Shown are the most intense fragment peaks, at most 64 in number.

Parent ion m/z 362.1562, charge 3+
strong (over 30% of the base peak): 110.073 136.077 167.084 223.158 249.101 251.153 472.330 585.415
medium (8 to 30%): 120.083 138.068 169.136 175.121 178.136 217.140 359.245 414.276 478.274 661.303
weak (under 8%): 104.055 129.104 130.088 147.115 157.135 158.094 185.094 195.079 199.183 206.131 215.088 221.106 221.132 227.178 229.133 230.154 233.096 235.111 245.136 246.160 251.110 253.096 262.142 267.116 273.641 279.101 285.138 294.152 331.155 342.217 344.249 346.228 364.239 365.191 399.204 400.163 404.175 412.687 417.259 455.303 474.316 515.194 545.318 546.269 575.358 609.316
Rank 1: EMYDFHDK
How sure: 0.99
Mods: none
Formula: C48H65N11O16S
Precursor mass error: +12.5 ppm
Intensity explained: 29%
Bonds covered: 6 of 7
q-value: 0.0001
Measured neutral mass: 1083.447 Da
Residues the ladder does not order: E1-M2
Peak assignments: 110.073 = immonium H; 136.077 = immonium Y; 120.083 = immonium F; 661.303 = y5; 399.204 = y3; 412.687 = y6(2+); 546.269 = y4; 221.106 = y5(3+); 147.115 = y1; 129.104 = y1-18; 104.055 = immonium M; 331.155 = y5(2+); 262.142 = y2; 273.641 = y4(2+); 400.163 = int(DFH); 233.096 = a2; 130.088 = y1-17; 515.194 = int(DFHD); 404.175 = y6-17(2+)

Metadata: Recorded for this sample: material: bacterial cells; medium: meat simulation medium; time: exponential growth phase. Proteins were subjected to digestion with trypsin. Data were collected with HCD fragmentation on Q Exactive HF-X.